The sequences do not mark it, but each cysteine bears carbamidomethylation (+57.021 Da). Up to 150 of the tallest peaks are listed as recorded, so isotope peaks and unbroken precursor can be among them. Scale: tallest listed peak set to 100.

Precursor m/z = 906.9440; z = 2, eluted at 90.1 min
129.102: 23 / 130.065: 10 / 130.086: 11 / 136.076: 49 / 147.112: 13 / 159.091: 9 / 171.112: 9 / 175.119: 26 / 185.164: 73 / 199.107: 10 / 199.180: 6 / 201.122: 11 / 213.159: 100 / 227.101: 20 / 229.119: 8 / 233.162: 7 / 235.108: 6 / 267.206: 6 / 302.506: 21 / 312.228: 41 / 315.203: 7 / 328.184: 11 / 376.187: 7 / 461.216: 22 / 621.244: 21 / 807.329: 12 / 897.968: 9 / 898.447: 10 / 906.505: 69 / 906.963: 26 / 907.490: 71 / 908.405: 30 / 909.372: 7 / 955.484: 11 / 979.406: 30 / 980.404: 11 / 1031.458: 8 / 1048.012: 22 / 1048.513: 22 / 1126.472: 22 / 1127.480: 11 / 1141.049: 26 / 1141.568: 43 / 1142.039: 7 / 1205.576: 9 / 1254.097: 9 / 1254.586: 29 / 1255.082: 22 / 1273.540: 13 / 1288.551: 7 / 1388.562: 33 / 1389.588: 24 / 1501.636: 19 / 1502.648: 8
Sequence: LVVIDFFATWCGPCK, firm, 99%
Modified residues: only the fixed ones
Elemental formula: C85H125N19O21S2
Mass error: -0.2 ppm
Matched intensity: 44%
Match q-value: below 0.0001
Stretches of unproven order: L1-V2, A8-T9, G12-C14
Fragment matches:
147.112,y1
461.216,y4
621.244,y5
807.329,y6
979.406,y8
1126.472,y9
1273.540,y10
1388.562,y11
1501.636,y12
213.159,b2
312.228,b3
129.102,y1-H2O
130.086,y1-NH3
185.164,a2
201.122,int ID-CO
229.119,int ID
328.184,int VID
376.187,int IDF
159.091,imm W
980.404,y8 isotope
1127.480,y9 isotope
1502.648,y12 isotope

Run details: Species: Nasonia vitripennis. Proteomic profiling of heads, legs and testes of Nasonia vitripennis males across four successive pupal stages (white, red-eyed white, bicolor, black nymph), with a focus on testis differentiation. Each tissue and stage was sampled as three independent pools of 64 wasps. Tissues crushed in liquid nitrogen, lysed in PBS with 0.1% SDS and protease inhibitors; 15 µg short-run SDS-PAGE, single band in-gel reduced, alkylated, trypsin-digested; label-free nanoLC-MS/MS on Q Exactive HF. The proteins were cleaved with trypsin. MS used: Q Exactive HF.